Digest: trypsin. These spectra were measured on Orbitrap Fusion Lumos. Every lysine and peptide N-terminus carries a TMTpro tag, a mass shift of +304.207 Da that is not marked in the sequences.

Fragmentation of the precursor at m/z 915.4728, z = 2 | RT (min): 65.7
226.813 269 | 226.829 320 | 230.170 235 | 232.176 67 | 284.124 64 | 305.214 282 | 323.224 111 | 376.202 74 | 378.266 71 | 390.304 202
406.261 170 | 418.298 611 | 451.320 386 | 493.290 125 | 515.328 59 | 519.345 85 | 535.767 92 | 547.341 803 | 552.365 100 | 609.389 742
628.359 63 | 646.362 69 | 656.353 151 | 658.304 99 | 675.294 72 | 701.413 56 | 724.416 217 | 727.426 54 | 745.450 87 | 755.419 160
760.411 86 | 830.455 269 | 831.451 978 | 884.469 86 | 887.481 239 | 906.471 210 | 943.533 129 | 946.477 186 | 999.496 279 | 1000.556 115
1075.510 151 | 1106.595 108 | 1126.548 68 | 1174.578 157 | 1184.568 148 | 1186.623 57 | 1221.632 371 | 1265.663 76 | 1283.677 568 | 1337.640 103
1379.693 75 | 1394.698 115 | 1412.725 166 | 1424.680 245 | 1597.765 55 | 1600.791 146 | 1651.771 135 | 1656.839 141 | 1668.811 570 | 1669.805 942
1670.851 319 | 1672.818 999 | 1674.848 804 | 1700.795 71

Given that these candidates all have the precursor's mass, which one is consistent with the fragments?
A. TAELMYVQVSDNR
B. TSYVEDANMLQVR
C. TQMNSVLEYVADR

Which one? B, TSYVEDANMLQVR. Matching b and y ions: 2 for A, 16 for B and 2 for C.

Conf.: confident, 99%
Interpreted peaks: 515.328 y4, 646.362 y5, 760.411 y6, 831.451 y7, 946.477 y8, 1075.510 y9, 1174.578 y10, 1337.640 y11, 1424.680 y12, 406.261 b1, 493.290 b2, 656.353 b3, 755.419 b4, 884.469 b5, 999.496 b6, 1184.568 b8, 378.266 a1, 628.359 a3, 727.426 a4, 906.471 p-H2O++, 305.214 intact tag